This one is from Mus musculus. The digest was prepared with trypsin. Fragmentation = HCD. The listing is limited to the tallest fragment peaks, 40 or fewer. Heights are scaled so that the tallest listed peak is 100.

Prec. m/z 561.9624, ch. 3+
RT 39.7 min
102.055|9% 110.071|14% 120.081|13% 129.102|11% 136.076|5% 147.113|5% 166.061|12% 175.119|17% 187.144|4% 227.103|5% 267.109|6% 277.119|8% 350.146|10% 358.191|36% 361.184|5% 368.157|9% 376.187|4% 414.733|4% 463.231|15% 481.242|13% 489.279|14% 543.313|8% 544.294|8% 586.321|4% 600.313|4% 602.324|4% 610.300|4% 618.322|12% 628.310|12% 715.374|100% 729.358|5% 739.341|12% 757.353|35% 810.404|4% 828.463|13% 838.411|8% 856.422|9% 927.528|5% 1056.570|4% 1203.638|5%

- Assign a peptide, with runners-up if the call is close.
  {"[+27.9949]-HTTIFEVLPEKADR": "90%"}

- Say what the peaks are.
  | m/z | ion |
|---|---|
| 102.055 | immonium E |
| 110.071 | immonium H |
| 120.081 | immonium F |
| 166.061 | b1 |
| 175.119 | y1 |
| 227.103 | internal PE |
| 267.109 | b2 |
| 277.119 | internal FE |
| 350.146 | b3-H2O |
| 358.191 | y6^2 |
| 361.184 | y3 |
| 368.157 | b3 |
| 376.187 | internal FEV |
| 414.733 | y7^2 |
| 463.231 | b4-H2O |
| 481.242 | b4 |
| 489.279 | y4 |
| 600.313 | y5-H2O |
| 602.324 | y10^2 |
| 610.300 | b5-H2O |
| 618.322 | y5 |
| 628.310 | b5 |
| 715.374 | y6 |
| 729.358 | a6 |
| 739.341 | b6-H2O |
| 757.353 | b6 |
| 828.463 | y7 |
| 838.411 | b7-H2O |
| 856.422 | b7 |
| 927.528 | y8 |
| 1056.570 | y9 |
| 1203.638 | y10 |

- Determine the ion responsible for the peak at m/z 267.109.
  m/z 267.109, ion b2, the first 2 residues (HT), charge 1+.

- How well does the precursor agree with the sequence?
  We calculate m/z 561.9615, so the error is +1.5 ppm.

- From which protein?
  Serotransferrin (Tf, Q921I1), residues 226 to 239 (shared; other genes: 1).